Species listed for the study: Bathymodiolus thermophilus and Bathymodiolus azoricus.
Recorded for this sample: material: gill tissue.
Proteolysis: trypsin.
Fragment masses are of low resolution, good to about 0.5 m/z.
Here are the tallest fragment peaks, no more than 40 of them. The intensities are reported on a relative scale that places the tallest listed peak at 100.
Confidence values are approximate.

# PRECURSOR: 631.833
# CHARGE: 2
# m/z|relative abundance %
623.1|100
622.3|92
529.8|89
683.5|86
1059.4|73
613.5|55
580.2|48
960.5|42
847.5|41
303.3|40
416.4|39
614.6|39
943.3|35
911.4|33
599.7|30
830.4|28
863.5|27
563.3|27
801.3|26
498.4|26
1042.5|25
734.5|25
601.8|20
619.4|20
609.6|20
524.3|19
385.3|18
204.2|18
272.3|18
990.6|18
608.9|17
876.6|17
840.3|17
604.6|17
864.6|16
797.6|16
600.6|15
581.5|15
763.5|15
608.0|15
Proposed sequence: GFM[Oxidation]NNPGLIVGK
Confidence: 0.99
Modifications: oxidation on M3 | Elemental formula: C56H91N15O16S | Calculated monoisotopic mass: 1261.6489 Da | Cleavages seen: 8 of 11 | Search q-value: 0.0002 | Stretches of unproven order: G1-F2, P6-G7, G11-K12
Annotated peaks: 204.2 = y(2), 303.3 = y(3), 416.4 = y(4), 529.8 = y(10)^2, 563.3 = b(5)-NH3, 580.2 = b(5), 623.1 = p-H2O^2, 683.5 = y(7), 734.5 = b(7), 797.6 = y(8), 830.4 = b(8)-NH3, 847.5 = b(8), 911.4 = y(9), 960.5 = b(9), 1042.5 = b(10)-NH3, 1059.4 = b(10)